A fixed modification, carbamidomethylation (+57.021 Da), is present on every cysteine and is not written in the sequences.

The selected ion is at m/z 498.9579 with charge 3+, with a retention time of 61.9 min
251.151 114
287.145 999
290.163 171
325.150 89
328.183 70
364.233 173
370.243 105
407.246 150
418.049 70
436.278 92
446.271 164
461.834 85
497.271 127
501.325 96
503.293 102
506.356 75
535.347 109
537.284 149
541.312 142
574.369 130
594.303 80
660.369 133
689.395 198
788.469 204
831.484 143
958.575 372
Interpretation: (ac)-MLLHGLVDRLTGK - high
Calculated mass: 1493.8388 Da
Precursor mass error: +8.7 ppm
Intensity explained: 56%
Cleavages seen: 6 of 12
Ion assignments: 251.151 is int LH | 287.145 is b2 | 364.233 is int LLH | 537.284 is b4 | 574.369 is y5 | 594.303 is b5 | 689.395 is y6 | 788.469 is y7 | 958.575 is y9

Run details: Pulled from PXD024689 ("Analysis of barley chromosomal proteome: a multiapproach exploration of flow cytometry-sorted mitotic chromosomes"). Sample species: Hordeum vulgare. Sample details: strain: Morex. The proteins were cleaved with trypsin. Acquisition instrument: maXis.